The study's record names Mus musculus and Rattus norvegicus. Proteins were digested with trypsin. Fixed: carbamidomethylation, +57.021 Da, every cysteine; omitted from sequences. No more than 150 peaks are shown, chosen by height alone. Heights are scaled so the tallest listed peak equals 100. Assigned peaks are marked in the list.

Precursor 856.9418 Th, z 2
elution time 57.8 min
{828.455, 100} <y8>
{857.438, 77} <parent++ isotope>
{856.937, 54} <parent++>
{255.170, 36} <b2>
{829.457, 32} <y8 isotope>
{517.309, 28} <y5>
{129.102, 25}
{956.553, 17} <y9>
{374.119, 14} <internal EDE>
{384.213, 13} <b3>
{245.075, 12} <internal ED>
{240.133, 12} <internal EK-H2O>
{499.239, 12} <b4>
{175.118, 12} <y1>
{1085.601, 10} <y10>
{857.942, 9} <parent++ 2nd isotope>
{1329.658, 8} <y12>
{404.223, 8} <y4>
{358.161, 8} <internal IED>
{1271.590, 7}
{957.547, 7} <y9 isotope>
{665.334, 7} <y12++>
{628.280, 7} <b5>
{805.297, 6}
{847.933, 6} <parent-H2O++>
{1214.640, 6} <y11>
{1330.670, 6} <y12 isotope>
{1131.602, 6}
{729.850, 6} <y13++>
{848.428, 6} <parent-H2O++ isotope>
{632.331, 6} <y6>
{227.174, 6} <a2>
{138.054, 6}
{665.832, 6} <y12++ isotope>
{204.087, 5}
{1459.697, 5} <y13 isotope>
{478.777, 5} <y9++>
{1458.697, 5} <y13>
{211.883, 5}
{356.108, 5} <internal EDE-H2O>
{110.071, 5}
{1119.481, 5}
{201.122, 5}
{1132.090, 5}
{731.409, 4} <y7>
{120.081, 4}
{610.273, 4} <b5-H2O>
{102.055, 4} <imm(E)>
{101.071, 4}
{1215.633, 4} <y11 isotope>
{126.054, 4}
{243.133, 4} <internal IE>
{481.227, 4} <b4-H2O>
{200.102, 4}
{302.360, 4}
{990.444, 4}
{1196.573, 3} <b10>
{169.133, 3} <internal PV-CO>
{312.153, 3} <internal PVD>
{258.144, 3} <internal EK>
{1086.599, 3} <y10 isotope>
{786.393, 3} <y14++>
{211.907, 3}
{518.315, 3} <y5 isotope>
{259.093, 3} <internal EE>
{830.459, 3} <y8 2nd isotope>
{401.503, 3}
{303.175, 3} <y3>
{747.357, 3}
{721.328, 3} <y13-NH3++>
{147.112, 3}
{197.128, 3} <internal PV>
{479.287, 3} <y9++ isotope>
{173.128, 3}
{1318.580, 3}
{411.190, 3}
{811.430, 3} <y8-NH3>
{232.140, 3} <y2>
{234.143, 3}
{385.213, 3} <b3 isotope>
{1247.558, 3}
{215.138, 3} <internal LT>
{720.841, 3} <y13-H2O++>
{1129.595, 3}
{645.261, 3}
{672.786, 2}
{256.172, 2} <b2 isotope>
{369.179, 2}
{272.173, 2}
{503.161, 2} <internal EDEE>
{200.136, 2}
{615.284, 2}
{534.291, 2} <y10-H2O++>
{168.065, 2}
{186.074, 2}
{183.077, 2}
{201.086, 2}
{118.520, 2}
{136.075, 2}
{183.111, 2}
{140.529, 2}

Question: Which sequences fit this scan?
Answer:
  (+27.99)-IIEDEEKPVDLTAGR, fairly confident

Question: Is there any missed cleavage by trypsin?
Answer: None were missed.

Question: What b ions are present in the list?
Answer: b2, b3, b4, b5 and b10.

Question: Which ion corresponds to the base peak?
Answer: Ion y8 is the peak at m/z 828.455: the last 8 residues (PVDLTAGR), charge 1+.

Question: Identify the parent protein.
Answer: Protein piccolo (Pclo, Q9QYX7, Mus musculus), residues 2851 to 2865.